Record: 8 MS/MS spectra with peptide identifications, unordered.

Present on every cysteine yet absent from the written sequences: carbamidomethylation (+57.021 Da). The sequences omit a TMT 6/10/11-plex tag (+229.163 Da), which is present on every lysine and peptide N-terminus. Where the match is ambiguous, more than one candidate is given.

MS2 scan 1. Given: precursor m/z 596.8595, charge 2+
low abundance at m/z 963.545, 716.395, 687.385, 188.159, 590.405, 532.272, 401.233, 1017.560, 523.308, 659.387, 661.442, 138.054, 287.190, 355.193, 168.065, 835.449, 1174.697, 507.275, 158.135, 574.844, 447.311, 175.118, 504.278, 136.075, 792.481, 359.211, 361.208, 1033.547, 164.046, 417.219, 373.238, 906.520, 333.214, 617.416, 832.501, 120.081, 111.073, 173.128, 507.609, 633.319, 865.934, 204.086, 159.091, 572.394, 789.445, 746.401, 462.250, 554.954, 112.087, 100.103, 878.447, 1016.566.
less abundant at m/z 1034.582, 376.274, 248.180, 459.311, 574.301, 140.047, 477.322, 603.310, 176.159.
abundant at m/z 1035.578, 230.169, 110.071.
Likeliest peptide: GNMALTK
Confidence: 99%
Could also be: n/a
Protein: YDG domain-containing protein (NEMVEDRAFT_v1g137732, A7SYA6); Location: 77-83; Protein's organism: Nematostella vectensis; Order taken from the database: none
Labelled peaks: 376.27 y1+, 477.32 y2+, 590.41 y3+, 661.44 y4+, 792.48 y5+, 906.52 y6+, 287.19 b1+, 401.23 b2+, 532.27 b3+, 603.31 b4+, 716.40 b5+, 459.31 y2-H2O+, 572.39 y3-H2O+, 373.24 a2+, 504.28 a3+, 230.17 whole tag

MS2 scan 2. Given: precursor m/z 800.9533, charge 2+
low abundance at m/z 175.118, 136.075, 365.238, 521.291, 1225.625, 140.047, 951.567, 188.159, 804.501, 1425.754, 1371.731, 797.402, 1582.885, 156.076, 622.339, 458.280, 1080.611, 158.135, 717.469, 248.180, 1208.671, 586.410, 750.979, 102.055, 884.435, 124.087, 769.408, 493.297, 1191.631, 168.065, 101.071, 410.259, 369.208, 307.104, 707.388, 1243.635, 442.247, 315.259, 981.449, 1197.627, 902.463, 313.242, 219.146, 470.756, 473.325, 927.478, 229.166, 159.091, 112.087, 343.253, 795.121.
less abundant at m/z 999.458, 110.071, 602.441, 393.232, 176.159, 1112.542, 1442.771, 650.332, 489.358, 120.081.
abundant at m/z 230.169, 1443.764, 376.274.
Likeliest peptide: YQEFSDLLK
Confidence: 99%
Could also be: n/a
Order taken from the database: none
Labelled peaks: 376.27 y1+, 489.36 y2+, 602.44 y3+, 717.47 y4+, 804.50 y5+, 951.57 y6+, 1080.61 y7+, 1208.67 y8+, 393.23 b1+, 521.29 b2+, 650.33 b3+, 797.40 b4+, 884.44 b5+, 999.46 b6+, 1112.54 b7+, 1225.63 b8+, 1191.63 y8-NH3+, 981.45 b6-H2O+, 365.24 a1+, 493.30 a2+, 622.34 a3+, 769.41 a4+, 1197.63 a8+, 101.07 immonium Q, 102.06 immonium E, 120.08 immonium F, 136.08 immonium Y, 230.17 whole tag

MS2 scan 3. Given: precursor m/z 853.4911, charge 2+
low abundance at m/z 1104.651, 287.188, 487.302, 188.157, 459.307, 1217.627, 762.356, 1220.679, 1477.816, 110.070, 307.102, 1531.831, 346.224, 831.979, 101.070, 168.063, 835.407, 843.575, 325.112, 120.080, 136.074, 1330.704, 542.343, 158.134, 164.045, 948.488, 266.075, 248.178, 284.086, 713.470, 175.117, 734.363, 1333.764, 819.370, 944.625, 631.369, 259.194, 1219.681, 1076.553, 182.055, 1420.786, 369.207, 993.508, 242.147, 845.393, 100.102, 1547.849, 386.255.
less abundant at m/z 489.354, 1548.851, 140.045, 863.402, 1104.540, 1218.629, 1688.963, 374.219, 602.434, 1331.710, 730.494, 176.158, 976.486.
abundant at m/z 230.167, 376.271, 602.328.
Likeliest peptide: GSIDCTIQILK
Confidence: 99%
Could also be: n/a
Order taken from the database: none
Labelled peaks: 376.27 y1+, 489.35 y2+, 602.43 y3+, 730.49 y4+, 843.58 y5+, 944.63 y6+, 1104.65 y7+, 1219.68 y8+, 287.19 b1+, 374.22 b2+, 487.30 b3+, 602.33 b4+, 762.36 b5+, 863.40 b6+, 976.49 b7+, 1104.54 b8+, 1217.63 b9+, 1330.70 b10+, 713.47 y4-NH3+, 845.39 b6-H2O+, 259.19 a1+, 346.22 a2+, 459.31 a3+, 734.36 a5+, 835.41 a6+, 948.49 a7+, 1076.55 a8+, 242.15 int(IQ), 101.07 immonium Q, 230.17 whole tag

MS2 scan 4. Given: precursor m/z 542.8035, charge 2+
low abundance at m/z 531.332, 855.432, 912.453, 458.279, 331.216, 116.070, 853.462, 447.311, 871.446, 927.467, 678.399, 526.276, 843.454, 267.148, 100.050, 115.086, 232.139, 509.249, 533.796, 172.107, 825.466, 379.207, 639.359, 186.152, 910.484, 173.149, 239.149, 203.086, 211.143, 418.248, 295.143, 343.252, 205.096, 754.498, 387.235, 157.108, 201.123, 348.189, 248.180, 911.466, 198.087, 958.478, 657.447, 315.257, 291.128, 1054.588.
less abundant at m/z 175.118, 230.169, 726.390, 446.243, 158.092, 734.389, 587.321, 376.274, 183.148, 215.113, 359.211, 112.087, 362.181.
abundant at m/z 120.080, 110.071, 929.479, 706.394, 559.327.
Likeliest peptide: ESIFFGR
Confidence: 99%
Could also be: n/a
Protein: Vitellogenin (NEMVEDRAFT_v1g205229, A7S177); Location: 272-278; Protein's organism: Nematostella vectensis; Order taken from the database: none
Labelled peaks: 175.12 y1+, 232.14 y2+, 379.21 y3+, 526.28 y4+, 639.36 y5+, 726.39 y6+, 359.21 b1+, 446.24 b2+, 559.33 b3+, 706.39 b4+, 853.46 b5+, 910.48 b6+, 157.11 y1-H2O+, 158.09 y1-NH3+, 215.11 y2-NH3+, 362.18 y3-NH3+, 509.25 y4-NH3+, 331.22 a1+, 418.25 a2+, 531.33 a3+, 678.40 a4+, 825.47 a5+, 533.80 precursor-H2O++, 201.12 int(SI), 205.10 int(FG), 267.15 int(FF-CO), 295.14 int(FF), 348.19 int(SIF), 112.09 immonium R-NH3, 120.08 immonium F, 230.17 whole tag

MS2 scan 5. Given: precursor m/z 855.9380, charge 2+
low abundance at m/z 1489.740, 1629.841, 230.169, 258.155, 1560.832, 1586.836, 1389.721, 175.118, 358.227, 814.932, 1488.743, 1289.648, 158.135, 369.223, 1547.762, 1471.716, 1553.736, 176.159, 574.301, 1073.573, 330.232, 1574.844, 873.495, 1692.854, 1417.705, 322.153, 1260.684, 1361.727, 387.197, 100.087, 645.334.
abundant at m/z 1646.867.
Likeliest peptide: QSEAEKEEM[Oxidation]R
Confidence: 90%
Could also be: n/a
Protein: FERM domain-containing protein (NEMVEDRAFT_v1g247943, A7SXF9); Location: 348-357; Protein's organism: Nematostella vectensis; Order taken from the database: S2-E3, E5-E7
Labelled peaks: 175.12 y1+, 322.15 y2+, 358.23 b1+, 574.30 b3+, 645.33 b4+, 1260.68 b7+, 1389.72 b8+, 258.16 y2-CH4SO+, 387.20 y3-CH4SO+, 873.50 y5-CH4SO+, 1073.57 y7-CH4SO+, 1289.65 y9-CH4SO+, 330.23 a1+, 1361.73 a8+, 230.17 whole tag

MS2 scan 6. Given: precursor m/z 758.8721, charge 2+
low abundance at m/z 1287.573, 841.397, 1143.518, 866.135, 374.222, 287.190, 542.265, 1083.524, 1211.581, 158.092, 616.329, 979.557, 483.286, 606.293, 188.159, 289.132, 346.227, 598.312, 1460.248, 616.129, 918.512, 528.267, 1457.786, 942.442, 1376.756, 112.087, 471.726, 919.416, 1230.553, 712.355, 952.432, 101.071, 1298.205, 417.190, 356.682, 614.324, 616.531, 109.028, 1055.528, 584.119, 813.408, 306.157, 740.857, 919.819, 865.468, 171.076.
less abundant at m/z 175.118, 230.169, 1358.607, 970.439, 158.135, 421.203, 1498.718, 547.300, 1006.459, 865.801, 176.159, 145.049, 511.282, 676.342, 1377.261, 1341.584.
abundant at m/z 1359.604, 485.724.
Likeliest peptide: GSHSNEEIQMR
Confidence: 99%
Could also be: n/a
Protein: Enoyl-CoA hydratase (NEMVEDRAFT_v1g195800, A7T5A3); Location: 307-317; Protein's organism: Nematostella vectensis; Order taken from the database: none
Labelled peaks: 175.12 y1+, 306.16 y2+, 547.30 y4+, 676.34 y5+, 1006.46 y8+, 1143.52 y9+, 1230.55 y10+, 287.19 b1+, 374.22 b2+, 511.28 b3+, 598.31 b4+, 712.36 b5+, 356.68 b5++, 841.40 b6+, 421.20 b6++, 970.44 b7+, 485.72 b7++, 1083.52 b8+, 542.27 b8++, 1211.58 b9+, 606.29 b9++, 158.09 y1-NH3+, 289.13 y2-NH3+, 417.19 y3-NH3+, 952.43 b7-H2O+, 346.23 a2+, 483.29 a3+, 813.41 a6+, 942.44 a7+, 1055.53 a8+, 101.07 immonium Q, 112.09 immonium R-NH3, 230.17 whole tag

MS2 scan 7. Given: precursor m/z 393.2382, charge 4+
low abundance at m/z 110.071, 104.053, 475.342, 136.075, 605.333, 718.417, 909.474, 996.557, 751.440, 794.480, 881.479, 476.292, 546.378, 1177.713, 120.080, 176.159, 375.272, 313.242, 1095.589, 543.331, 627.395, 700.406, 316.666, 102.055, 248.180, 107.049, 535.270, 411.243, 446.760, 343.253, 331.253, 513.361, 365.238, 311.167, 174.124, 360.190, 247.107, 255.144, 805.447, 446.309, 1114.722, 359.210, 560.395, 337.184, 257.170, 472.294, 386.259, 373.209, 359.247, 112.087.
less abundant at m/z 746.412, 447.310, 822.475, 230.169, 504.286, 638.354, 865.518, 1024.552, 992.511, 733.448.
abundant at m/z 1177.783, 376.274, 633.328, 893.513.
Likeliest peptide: RHDLAAMAVK
Confidence: 99%
Could also be: n/a
Protein: Uncharacterized protein (NEMVEDRAFT_v1g207973, A7S7G4); Location: 149-158; Protein's organism: Nematostella vectensis; Order taken from the database: R1-D3
Labelled peaks: 376.27 y1+, 475.34 y2+, 546.38 y3+, 638.35 b3+, 751.44 b4+, 822.48 b5+, 893.51 b6+, 1024.55 b7+, 1095.59 b8+, 359.25 y1-NH3+, 311.17 b3-NH3++, 805.45 b5-NH3+, 794.48 a5+, 865.52 a6+, 996.56 a7+, 104.05 immonium M, 110.07 immonium H, 112.09 immonium R-NH3, 230.17 whole tag

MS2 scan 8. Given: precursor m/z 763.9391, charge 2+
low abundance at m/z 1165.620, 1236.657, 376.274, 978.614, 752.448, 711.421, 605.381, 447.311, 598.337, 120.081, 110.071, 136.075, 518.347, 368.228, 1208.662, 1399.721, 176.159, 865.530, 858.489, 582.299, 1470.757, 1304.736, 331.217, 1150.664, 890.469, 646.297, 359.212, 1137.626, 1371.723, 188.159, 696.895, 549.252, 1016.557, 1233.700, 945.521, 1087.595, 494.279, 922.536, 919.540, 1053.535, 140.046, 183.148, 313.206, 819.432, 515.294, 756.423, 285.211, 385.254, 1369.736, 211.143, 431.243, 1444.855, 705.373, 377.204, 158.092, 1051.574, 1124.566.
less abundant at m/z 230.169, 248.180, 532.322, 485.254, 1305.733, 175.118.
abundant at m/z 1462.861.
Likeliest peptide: M[Oxidation]GDLLFSAAK
Confidence: 90%
Could also be: n/a
Protein: Eukaryotic translation initiation factor 3 subunit I (v1g239264, A7RM20); Location: 21-30; Protein's organism: Nematostella vectensis; Order taken from the database: G2-D3
Labelled peaks: 376.27 y1+, 447.31 y2+, 518.35 y3+, 605.38 y4+, 752.45 y5+, 865.53 y6+, 978.61 y7+, 1150.66 y9+, 377.20 b1+, 549.25 b3+, 485.25 b3-CH4SO+, 598.34 b4-CH4SO+, 711.42 b5-CH4SO+, 858.49 b6-CH4SO+, 945.52 b7-CH4SO+, 1016.56 b8-CH4SO+, 1087.60 b9-CH4SO+, 120.08 immonium F, 230.17 whole tag

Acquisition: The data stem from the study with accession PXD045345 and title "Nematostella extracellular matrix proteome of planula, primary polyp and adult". Origin (species): Nematostella vectensis. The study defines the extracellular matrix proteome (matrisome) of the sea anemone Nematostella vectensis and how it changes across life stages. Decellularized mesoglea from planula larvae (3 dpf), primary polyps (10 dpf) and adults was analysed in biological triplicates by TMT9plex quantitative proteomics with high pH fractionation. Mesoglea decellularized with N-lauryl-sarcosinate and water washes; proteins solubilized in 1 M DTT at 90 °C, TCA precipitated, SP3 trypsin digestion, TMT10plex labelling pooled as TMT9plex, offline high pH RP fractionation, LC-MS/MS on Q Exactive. Digest: trypsin. Data were collected on Q Exactive.